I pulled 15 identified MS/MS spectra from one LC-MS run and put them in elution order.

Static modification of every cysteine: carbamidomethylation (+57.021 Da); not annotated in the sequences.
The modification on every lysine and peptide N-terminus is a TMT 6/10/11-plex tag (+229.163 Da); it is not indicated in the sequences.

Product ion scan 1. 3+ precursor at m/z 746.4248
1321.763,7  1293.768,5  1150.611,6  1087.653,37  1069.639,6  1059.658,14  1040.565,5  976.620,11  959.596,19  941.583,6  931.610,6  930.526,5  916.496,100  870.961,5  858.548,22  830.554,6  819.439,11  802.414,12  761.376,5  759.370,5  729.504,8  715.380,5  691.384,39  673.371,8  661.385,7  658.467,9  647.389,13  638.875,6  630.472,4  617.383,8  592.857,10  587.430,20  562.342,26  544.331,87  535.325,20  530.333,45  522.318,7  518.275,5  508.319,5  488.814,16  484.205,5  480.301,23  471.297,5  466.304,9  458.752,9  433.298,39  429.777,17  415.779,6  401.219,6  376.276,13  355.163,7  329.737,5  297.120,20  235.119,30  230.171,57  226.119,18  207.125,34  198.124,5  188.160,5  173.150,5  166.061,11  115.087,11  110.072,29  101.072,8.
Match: KAAETQPHPQEEGK - 99%
Bond coverage: 13 of 13
Fragment annotation: 101.07 Q immonium; 110.07 H immonium; 198.12 internal QP-CO; 207.13 internal PH-CO; 226.12 internal QP; 230.17 cleaved tag; 235.12 internal PH; 329.74 b(2)++; 355.16 internal PQE; 376.28 y(1); 401.22 y(5)-H2O++; 429.78 b(4)++; 433.30 y(2); 458.75 y(6)++; 471.30 b(5)-H2O++; 480.30 b(5)++; 484.21 internal PQEE; 518.28 y(7)-H2O++; 535.33 b(6)-H2O++; 544.33 b(6)++; 562.34 y(3); 587.43 b(1); 592.86 b(7)++; 630.47 a(2); 658.47 b(2); 661.39 b(8)++; 673.37 y(4)-H2O; 691.38 y(4); 729.50 b(3); 802.41 y(5)-NH3; 819.44 y(5); 830.55 a(4); 858.55 b(4); 916.50 y(6); 941.58 b(5)-H2O; 959.60 b(5); 1059.66 a(6); 1069.64 b(6)-H2O; 1087.65 b(6); 1150.61 y(8); 1293.77 a(8); 1321.76 b(8)

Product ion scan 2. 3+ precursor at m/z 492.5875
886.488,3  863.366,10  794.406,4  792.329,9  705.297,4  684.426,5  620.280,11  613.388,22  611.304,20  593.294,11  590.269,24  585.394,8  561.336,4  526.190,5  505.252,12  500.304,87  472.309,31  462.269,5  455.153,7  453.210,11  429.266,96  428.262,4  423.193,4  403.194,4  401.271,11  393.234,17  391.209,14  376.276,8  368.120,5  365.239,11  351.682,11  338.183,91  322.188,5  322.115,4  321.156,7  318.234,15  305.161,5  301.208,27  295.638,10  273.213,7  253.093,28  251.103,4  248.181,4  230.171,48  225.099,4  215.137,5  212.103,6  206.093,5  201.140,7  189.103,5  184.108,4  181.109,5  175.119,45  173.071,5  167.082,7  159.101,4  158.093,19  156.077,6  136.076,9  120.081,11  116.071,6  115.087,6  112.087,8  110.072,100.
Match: AQALASDHDYR - 99%
Bond coverage: 10 of 10
Fragment annotation: 110.07 H immonium; 112.09 R-NH3 immonium; 136.08 Y immonium; 158.09 y(1)-NH3; 175.12 y(1); 225.10 internal DH-CO; 230.17 cleaved tag; 253.09 internal DH; 273.21 a(1); 295.64 y(4)++; 301.21 b(1); 321.16 y(2)-NH3; 338.18 y(2); 368.12 internal DHD; 401.27 a(2); 429.27 b(2); 453.21 y(3); 455.15 internal SDHD; 472.31 a(3); 500.30 b(3); 585.39 a(4); 590.27 y(4); 613.39 b(4); 684.43 b(5); 705.30 y(5); 792.33 y(6); 863.37 y(7); 886.49 b(7)

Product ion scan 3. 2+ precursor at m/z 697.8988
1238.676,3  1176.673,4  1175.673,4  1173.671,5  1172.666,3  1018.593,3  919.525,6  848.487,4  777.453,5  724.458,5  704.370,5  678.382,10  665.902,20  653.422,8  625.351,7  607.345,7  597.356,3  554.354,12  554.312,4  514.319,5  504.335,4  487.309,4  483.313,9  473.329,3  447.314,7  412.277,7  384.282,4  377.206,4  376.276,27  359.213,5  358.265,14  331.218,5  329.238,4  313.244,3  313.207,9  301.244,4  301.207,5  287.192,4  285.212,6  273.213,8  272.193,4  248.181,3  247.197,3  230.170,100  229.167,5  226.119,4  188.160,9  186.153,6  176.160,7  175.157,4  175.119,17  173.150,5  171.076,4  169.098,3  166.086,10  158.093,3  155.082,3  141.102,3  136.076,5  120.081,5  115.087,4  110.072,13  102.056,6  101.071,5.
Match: M(ox)VAAVACAK - 90%
Bond coverage: 8 of 8
Fragment annotation: 230.17 cleaved tag; 358.27 y(1)-H2O; 376.28 y(1); 377.21 b(1); 412.28 b(2)-CH4SO; 447.31 y(2); 483.31 b(3)-CH4SO; 554.35 b(4)-CH4SO; 607.35 y(3); 653.42 b(5)-CH4SO; 665.90 p-CH4SO++; 678.38 y(4); 724.46 b(6)-CH4SO; 777.45 y(5); 848.49 y(6); 919.53 y(7); 1018.59 y(8)

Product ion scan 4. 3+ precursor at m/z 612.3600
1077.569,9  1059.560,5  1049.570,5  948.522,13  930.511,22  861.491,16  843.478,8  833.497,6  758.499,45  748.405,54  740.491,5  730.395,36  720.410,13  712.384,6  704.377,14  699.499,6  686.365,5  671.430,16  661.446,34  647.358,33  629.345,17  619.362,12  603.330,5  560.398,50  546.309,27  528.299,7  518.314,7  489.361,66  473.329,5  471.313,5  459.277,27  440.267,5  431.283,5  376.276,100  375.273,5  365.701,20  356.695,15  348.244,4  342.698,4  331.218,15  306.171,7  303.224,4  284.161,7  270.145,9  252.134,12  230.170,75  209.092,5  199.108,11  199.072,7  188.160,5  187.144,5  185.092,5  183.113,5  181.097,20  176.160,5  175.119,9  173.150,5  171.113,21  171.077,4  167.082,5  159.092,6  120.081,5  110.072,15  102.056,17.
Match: TQSTTLSEPTAIK - 99%
Bond coverage: 12 of 12
Fragment annotation: 102.06 E immonium; 171.11 internal PT-CO; 181.10 internal PT-H2O; 199.11 internal PT; 230.17 cleaved tag; 252.13 internal PTA-H2O; 270.15 internal PTA; 303.22 a(1); 331.22 b(1); 376.28 y(1); 431.28 a(2); 459.28 b(2); 489.36 y(2); 518.31 a(3); 528.30 b(3)-H2O; 546.31 b(3); 560.40 y(3); 619.36 a(4); 629.35 b(4)-H2O; 647.36 b(4); 661.45 y(4); 720.41 a(5); 730.40 b(5)-H2O; 740.49 y(5)-H2O; 748.41 b(5); 758.50 y(5); 833.50 a(6); 843.48 b(6)-H2O; 861.49 b(6); 930.51 b(7)-H2O; 948.52 b(7); 1049.57 a(8); 1059.56 b(8)-H2O; 1077.57 b(8)

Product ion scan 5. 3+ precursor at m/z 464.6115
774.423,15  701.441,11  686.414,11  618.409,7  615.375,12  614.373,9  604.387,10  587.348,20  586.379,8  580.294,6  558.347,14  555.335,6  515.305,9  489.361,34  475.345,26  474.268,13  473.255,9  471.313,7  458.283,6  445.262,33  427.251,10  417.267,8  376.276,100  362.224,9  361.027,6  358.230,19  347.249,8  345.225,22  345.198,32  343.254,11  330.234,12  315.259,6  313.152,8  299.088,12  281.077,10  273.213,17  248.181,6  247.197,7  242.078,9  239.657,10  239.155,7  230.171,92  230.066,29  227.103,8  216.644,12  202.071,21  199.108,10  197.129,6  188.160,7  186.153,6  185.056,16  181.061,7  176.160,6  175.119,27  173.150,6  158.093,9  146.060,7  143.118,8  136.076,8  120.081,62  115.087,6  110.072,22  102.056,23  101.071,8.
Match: QSITDELK - 99%
Bond coverage: 6 of 7
Fragment annotation: 101.07 Q immonium; 102.06 E immonium; 230.17 cleaved tag; 330.23 a(1); 358.23 b(1); 376.28 y(1); 417.27 a(2); 427.25 b(2)-H2O; 445.26 b(2); 489.36 y(2); 558.35 b(3); 618.41 y(3); 774.42 b(5)

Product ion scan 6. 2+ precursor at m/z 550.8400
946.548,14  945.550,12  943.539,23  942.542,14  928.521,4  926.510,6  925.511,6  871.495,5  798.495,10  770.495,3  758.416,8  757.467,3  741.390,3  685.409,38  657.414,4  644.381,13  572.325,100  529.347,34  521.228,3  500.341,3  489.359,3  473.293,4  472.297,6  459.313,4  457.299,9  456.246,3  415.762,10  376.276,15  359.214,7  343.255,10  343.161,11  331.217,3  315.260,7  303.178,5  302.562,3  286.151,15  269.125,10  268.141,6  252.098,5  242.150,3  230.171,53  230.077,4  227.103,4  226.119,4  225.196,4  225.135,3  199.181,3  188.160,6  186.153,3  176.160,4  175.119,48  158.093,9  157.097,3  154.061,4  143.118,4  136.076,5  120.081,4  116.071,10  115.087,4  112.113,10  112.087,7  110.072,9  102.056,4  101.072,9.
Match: LNDLIQR - 90%
Bond coverage: 6 of 6
Fragment annotation: 101.07 Q immonium; 112.09 R-NH3 immonium; 158.09 y(1)-NH3; 175.12 y(1); 230.08 internal ND; 230.17 cleaved tag; 242.15 internal IQ; 286.15 y(2)-NH3; 303.18 y(2); 315.26 a(1); 343.16 internal NDL; 343.26 b(1); 456.25 internal NDLI; 457.30 b(2); 529.35 y(4); 572.33 b(3); 657.41 a(4); 685.41 b(4); 741.39 y(6)-NH3; 758.42 y(6); 770.50 a(5); 798.50 b(5)

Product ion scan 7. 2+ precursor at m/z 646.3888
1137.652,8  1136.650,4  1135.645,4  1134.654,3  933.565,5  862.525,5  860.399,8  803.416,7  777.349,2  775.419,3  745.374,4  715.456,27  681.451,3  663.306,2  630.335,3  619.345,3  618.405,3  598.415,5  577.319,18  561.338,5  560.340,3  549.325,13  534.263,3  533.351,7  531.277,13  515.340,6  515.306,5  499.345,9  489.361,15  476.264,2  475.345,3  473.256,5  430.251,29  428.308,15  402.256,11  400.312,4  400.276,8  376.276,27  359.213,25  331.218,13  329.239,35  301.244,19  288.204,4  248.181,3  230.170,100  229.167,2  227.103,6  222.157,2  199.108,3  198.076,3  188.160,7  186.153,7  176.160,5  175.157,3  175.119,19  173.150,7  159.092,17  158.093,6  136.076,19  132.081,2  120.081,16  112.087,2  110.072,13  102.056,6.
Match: EAFPELK - 99%
Bond coverage: 6 of 6
Fragment annotation: 102.06 E immonium; 120.08 F immonium; 230.17 cleaved tag; 331.22 a(1); 359.21 b(1); 376.28 y(1); 402.26 a(2); 430.25 b(2); 489.36 y(2); 549.33 a(3); 577.32 b(3); 618.41 y(3); 715.46 y(4); 775.42 a(5); 803.42 b(5); 862.53 y(5); 933.57 y(6)

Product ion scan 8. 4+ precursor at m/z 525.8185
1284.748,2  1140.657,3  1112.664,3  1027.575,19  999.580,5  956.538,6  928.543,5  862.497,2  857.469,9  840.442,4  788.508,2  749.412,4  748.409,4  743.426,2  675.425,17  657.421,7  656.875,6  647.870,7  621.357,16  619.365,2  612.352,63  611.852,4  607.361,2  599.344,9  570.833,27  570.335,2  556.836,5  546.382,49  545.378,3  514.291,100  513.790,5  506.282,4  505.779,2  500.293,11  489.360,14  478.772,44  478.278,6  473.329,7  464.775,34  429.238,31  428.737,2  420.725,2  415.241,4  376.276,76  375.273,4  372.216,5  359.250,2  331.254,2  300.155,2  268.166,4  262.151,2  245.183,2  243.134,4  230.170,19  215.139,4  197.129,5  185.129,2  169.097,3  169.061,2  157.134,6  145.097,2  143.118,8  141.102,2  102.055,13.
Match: REVENVAITALEGLK - 99%
Bond coverage: 11 of 14
Fragment annotation: 102.06 E immonium; 157.13 internal AI-CO; 185.13 internal AI; 197.13 internal IT-H2O; 215.14 internal IT; 230.17 cleaved tag; 243.13 internal LE; 245.18 y(2)++; 300.16 internal LEG; 359.25 y(1)-NH3; 372.22 b(4)++; 376.28 y(1); 420.73 b(5)-NH3++; 429.24 b(5)++; 478.77 b(6)++; 489.36 y(2); 505.78 b(7)-NH3++; 514.29 b(7)++; 546.38 y(3); 570.83 b(8)++; 612.35 b(9)-H2O++; 621.36 b(9)++; 647.87 b(10)-H2O++; 656.88 b(10)++; 675.43 y(4); 743.43 b(4); 788.51 y(5); 840.44 b(5)-NH3; 857.47 b(5); 928.54 a(6); 956.54 b(6); 999.58 a(7); 1027.58 b(7); 1112.66 a(8); 1140.66 b(8)

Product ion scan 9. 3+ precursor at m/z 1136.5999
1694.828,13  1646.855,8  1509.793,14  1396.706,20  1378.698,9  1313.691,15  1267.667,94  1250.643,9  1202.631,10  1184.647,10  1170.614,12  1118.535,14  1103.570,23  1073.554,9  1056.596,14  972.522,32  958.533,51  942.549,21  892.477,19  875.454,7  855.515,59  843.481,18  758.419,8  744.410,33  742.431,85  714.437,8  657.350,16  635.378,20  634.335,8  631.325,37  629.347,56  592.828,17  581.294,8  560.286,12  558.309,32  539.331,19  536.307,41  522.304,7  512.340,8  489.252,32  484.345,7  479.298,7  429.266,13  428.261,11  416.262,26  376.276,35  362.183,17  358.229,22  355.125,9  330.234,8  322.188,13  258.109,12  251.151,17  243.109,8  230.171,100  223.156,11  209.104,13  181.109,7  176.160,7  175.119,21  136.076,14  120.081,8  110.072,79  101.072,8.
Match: QAEAILSNQEYTLAHLEPPDSLAAAEAGIR - 99%
Bond coverage: 20 of 29
Fragment annotation: 101.07 Q immonium; 110.07 H immonium; 136.08 Y immonium; 175.12 y(1); 181.11 internal AH-CO; 209.10 internal AH; 223.16 internal HL-CO; 230.17 cleaved tag; 243.11 internal NQ; 251.15 internal HL; 258.11 internal QE; 322.19 internal LAH; 330.23 a(1); 358.23 b(1); 416.26 y(4); 429.27 b(2); 558.31 b(3); 581.29 internal PPDSLA; 629.35 b(4); 634.34 y(13)++; 714.44 a(5); 742.43 b(5); 758.42 y(8); 855.52 b(6); 942.55 b(7); 958.53 y(10); 1056.60 b(8); 1073.55 y(11); 1103.57 y(21)-H2O++; 1170.61 y(12); 1184.65 b(9); 1250.64 y(13)-NH3; 1267.67 y(13); 1313.69 b(10); 1378.70 y(14)-H2O; 1396.71 y(14); 1509.79 y(15); 1646.86 y(16)

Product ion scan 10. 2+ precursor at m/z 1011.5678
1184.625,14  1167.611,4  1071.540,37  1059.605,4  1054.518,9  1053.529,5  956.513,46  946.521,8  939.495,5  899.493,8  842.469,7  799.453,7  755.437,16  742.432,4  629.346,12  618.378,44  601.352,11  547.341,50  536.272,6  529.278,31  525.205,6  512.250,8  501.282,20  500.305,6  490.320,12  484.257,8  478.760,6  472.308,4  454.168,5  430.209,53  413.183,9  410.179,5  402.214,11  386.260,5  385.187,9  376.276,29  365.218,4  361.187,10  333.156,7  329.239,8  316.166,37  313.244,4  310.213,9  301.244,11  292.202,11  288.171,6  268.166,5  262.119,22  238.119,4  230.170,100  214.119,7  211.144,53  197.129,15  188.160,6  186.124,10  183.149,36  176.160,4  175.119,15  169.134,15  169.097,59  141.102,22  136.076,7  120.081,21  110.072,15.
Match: VGNELGFLYTASGPLVR - 90%
Bond coverage: 9 of 16
Fragment annotation: 120.08 F immonium; 136.08 Y immonium; 175.12 y(1); 230.17 cleaved tag; 301.24 a(1); 329.24 b(1); 386.26 b(2); 472.31 a(3); 500.31 b(3); 601.35 a(4); 629.35 b(4); 742.43 b(5); 799.45 b(6); 946.52 b(7); 1059.61 b(8)

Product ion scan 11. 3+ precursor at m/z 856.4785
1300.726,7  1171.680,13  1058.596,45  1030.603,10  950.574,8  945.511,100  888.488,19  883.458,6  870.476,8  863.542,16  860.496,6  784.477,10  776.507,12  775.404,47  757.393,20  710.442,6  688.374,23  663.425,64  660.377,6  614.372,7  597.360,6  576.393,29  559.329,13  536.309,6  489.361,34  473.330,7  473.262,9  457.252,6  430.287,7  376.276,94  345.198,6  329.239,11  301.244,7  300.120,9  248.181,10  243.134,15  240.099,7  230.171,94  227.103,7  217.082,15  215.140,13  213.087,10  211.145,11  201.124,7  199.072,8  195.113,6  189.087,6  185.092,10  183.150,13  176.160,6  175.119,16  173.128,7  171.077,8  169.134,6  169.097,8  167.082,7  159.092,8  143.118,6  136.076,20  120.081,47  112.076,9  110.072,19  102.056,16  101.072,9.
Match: VTEESLGLLETDTSSISSLK - 99%
Bond coverage: 17 of 19
Fragment annotation: 102.06 E immonium; 171.08 internal TS-H2O; 173.13 internal SL-CO; 189.09 internal TS; 199.07 internal ES-H2O; 201.12 internal SL; 215.14 internal LE-CO; 217.08 internal ES; 230.17 cleaved tag; 243.13 internal LE; 301.24 a(1); 329.24 b(1); 376.28 y(1); 430.29 b(2); 489.36 y(2); 559.33 b(3); 576.39 y(3); 660.38 a(4); 663.43 y(4); 688.37 b(4); 757.39 b(5)-H2O; 775.40 b(5); 776.51 y(5); 860.50 a(6); 863.54 y(6); 870.48 b(6)-H2O; 888.49 b(6); 945.51 b(7); 950.57 y(7); 1030.60 a(8); 1058.60 b(8); 1171.68 b(9); 1300.73 b(10)

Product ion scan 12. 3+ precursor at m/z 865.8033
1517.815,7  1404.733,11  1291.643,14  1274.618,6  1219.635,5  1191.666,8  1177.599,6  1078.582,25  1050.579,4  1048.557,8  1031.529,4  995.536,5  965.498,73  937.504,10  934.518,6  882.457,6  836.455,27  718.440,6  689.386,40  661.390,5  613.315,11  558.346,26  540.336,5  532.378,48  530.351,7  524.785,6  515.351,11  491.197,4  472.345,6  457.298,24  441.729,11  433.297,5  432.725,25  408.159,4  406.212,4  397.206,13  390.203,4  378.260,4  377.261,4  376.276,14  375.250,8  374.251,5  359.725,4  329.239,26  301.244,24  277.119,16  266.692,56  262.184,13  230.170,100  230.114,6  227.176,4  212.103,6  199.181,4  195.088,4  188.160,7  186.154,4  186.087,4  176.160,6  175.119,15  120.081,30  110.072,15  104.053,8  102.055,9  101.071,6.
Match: VQTMFEILLNENSEADKR - 99%
Bond coverage: 15 of 17
Fragment annotation: 101.07 Q immonium; 102.06 E immonium; 104.05 M immonium; 120.08 F immonium; 175.12 y(1); 199.18 internal IL-CO; 212.10 internal QT-H2O; 227.18 internal IL; 230.11 internal QT; 230.17 cleaved tag; 266.69 y(2)++; 277.12 internal FE; 301.24 a(1); 329.24 b(1); 359.73 y(4)++; 390.20 internal FEI; 408.16 internal MFE; 457.30 b(2); 515.35 y(2)-NH3; 524.79 y(7)++; 530.35 a(3); 532.38 y(2); 540.34 b(3)-H2O; 558.35 b(3); 661.39 a(4); 689.39 b(4); 718.44 y(4); 836.46 b(5); 934.52 y(6); 937.50 a(6); 965.50 b(6); 1031.53 y(7)-NH3; 1048.56 y(7); 1078.58 b(7); 1177.60 y(8); 1191.67 b(8); 1274.62 y(9)-NH3; 1291.64 y(9); 1404.73 y(10); 1517.82 y(11)

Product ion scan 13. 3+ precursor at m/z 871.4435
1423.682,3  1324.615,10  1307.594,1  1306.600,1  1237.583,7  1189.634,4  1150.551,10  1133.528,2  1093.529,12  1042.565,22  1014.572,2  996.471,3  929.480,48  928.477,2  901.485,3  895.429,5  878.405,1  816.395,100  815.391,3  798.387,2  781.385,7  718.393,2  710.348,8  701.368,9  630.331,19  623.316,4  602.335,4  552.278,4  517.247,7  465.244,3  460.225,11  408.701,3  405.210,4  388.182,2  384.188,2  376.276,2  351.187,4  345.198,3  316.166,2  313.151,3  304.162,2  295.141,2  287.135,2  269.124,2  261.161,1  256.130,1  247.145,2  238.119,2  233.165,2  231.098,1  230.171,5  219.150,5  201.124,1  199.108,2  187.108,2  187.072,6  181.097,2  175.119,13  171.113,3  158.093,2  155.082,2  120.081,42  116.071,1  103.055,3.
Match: DDGLADLLFVSSGPTNASAFTER - 99%
Bond coverage: 22 of 22
Fragment annotation: 120.08 F immonium; 155.08 internal GP; 158.09 y(1)-NH3; 171.11 internal GL; 175.12 y(1); 181.10 internal PT-H2O; 187.07 internal AD; 187.11 internal VS; 199.11 internal PT; 219.15 internal FV-CO; 230.17 cleaved tag; 231.10 internal TE; 233.17 internal LF-CO; 238.12 internal GPT-H2O; 247.15 internal FV; 256.13 internal GPT; 261.16 internal LF; 287.14 y(2)-NH3; 295.14 internal PTN-H2O; 304.16 y(2); 313.15 internal PTN; 345.20 b(1); 384.19 internal PTNA; 388.18 y(3)-NH3; 405.21 y(3); 460.23 b(2); 517.25 b(3); 552.28 y(4); 602.34 a(4); 623.32 y(5); 630.33 b(4); 701.37 b(5); 710.35 y(6); 781.39 y(7); 798.39 b(6)-H2O; 816.40 b(6); 878.41 y(8)-NH3; 895.43 y(8); 901.49 a(7); 929.48 b(7); 996.47 y(9); 1014.57 a(8); 1042.57 b(8); 1093.53 y(10); 1133.53 y(11)-NH3; 1150.55 y(11); 1189.63 b(9); 1237.58 y(12); 1306.60 y(13)-H2O; 1307.59 y(13)-NH3; 1324.62 y(13); 1423.68 y(14)

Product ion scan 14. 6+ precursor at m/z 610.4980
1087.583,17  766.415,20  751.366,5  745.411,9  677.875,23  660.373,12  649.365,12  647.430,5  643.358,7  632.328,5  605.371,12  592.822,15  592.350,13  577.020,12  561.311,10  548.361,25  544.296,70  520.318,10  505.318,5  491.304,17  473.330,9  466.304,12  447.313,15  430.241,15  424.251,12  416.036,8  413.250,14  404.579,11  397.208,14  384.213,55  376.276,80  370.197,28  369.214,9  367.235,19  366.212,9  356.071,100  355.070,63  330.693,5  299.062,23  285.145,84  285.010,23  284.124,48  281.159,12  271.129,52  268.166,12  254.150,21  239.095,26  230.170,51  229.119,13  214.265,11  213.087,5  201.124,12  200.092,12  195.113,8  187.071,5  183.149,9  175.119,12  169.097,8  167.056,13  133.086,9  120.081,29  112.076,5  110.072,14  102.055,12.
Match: GHHVAQLDPLGILDADLDSSVPADIISSTDK - 90%
Bond coverage: 13 of 30
Fragment annotation: 110.07 H immonium; 230.17 cleaved tag; 268.17 internal PLG; 281.16 b(3)++; 284.12 internal PAD; 330.69 b(4)++; 366.21 b(5)++; 376.28 y(1); 397.21 internal PADI; 424.25 b(2); 430.24 b(6)++; 491.30 y(2); 544.30 b(8)++; 561.31 b(3); 592.35 y(3); 592.82 b(9)++; 649.37 b(10)++; 660.37 b(4); 677.88 b(11)++; 766.42 y(5); 1087.58 b(8)

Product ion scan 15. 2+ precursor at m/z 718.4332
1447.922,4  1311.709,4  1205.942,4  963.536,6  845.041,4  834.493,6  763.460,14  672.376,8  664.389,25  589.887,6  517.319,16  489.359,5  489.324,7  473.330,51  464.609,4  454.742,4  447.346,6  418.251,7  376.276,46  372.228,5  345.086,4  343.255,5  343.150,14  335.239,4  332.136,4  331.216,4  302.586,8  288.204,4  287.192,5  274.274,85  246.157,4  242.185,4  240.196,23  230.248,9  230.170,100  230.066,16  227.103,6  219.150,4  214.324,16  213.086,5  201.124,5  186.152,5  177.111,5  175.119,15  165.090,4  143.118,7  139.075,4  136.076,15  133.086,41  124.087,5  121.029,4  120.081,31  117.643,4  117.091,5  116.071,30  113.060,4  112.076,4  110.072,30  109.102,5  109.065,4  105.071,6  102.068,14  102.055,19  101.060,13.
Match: TSVFVAEPK - 99%
Bond coverage: 8 of 8
Fragment annotation: 102.06 E immonium; 120.08 F immonium; 230.17 cleaved tag; 331.22 b(1); 376.28 y(1); 418.25 b(2); 473.33 y(2); 489.32 a(3); 517.32 b(3); 664.39 b(4); 763.46 b(5); 834.49 b(6); 963.54 b(7)

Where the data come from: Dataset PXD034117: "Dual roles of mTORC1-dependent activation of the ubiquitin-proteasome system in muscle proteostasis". The biological material was derived from Mus musculus. The sample: material: skeletal muscle. Enzymatic digestion was performed using trypsin. Note that the instrument was Q Exactive HF.